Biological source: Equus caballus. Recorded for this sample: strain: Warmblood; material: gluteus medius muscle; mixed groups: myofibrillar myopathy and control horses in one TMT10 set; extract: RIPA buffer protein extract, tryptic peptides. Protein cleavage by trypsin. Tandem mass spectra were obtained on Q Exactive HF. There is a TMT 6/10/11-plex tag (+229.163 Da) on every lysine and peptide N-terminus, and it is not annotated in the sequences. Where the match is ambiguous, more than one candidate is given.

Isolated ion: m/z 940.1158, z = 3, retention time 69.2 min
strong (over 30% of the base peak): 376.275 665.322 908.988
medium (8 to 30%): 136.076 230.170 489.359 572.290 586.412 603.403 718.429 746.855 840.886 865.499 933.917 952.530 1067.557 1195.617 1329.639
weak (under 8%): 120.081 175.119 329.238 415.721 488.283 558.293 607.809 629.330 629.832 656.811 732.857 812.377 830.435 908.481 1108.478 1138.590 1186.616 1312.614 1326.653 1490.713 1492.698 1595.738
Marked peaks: y1 +K (376.275); y2 +I (489.359); y3 +N (603.403); y4 +D (718.429); y5 +F (865.499); y6 +S (952.530); y7 +D (1067.557); y8 +A (1138.590); y9 +G (1195.617); y10 +M (1326.653); b4 (830.435); b4^2+ (415.721); b7^2+ +QGQ (572.290); b8^2+ +A (607.809); b9 +D (1329.639); b9^2+ (665.322); b10 +Y (1492.698); b10^2+ (746.855); b11^2+ +M (812.377); b12^2+ +G (840.886); b14^2+ +AD (933.917); b17^2+ +SFD (1108.478); b9-17 (1312.614); b9-17^2+ (656.811); immonium F (120.081); immonium Y (136.076); intact tag (230.170)
Likeliest peptide: ERWEQGQADYMGADSFDNIK (99%)
PTMs: only the fixed ones
Elemental formula: C117[13C]8H186N30[15N]2O40S
Precursor mass error: -6.3 ppm
Backbone bonds with an ion: 14 of 19
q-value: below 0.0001
Measured neutral mass: 2817.326 Da
Residues the ladder does not order: E1-E4, Q5-Q7